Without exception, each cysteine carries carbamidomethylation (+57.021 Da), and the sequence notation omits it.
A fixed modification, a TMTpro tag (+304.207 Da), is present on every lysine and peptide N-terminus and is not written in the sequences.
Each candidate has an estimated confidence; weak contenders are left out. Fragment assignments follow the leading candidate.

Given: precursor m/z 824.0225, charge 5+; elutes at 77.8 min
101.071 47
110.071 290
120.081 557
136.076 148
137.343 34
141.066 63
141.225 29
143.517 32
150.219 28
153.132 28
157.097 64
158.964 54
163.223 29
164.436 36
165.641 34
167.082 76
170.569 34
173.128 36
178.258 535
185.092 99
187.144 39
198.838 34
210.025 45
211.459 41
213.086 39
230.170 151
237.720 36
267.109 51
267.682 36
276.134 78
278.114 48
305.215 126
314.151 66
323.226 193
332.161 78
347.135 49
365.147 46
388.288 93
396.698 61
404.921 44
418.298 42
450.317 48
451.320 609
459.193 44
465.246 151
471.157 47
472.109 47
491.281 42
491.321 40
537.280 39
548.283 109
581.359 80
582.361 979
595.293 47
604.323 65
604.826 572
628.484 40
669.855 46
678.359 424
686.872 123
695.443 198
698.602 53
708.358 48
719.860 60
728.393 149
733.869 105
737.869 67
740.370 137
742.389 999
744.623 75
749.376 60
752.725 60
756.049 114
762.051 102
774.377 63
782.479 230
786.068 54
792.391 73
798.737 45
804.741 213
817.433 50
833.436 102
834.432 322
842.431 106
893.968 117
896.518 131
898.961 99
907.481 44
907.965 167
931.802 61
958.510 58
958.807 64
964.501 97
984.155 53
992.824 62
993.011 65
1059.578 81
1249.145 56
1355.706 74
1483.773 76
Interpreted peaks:
* 101.071 = imm Q
* 110.071 = imm H
* 120.081 = imm F
* 136.076 = imm Y
* 157.097 = int(PS-CO)
* 167.082 = int(PS-H2O)
* 185.092 = int(PS)
* 267.109 = int(HE)
* 276.134 = int(FQ)
* 278.114 = int(YN)
* 305.215 = whole tag
* 314.151 = int(PSF-H2O)
* 332.161 = int(PSF)
* 347.135 = int(YNS-H2O)
* 365.147 = int(YNS)
* 451.320 = y1
* 548.283 = b6^2
* 582.361 = y2
* 604.826 = b7^2
* 678.359 = b8^2
* 695.443 = y3
* 733.869 = b9-NH3^2
* 742.389 = b9^2
* 782.479 = y4
* 834.432 = b11^2
* 896.518 = y5
* 898.961 = b12-H2O^2
* 907.965 = b12^2
* 964.501 = b13^2
* 993.011 = b14^2
* 1059.578 = y6
* 1355.706 = b8
* 1483.773 = b9
Candidate: FRCPETLFQPSFIGM[Oxidation]ESAGIHETTYNSIMK, fairly confident
Chemical formula: C171[13C]14H285N41[15N]4O54S3
Calculated mass: 4115.0452 Da
Observed mass: 4115.076 Da

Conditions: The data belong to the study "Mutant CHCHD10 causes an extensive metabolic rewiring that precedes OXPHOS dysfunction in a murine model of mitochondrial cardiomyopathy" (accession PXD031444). The origin of the sample is Mus musculus. Sample details: material: heart. The peptides come from proteins digested with trypsin. The fragmentation method was HCD, and the measurements were made on Orbitrap Fusion Lumos.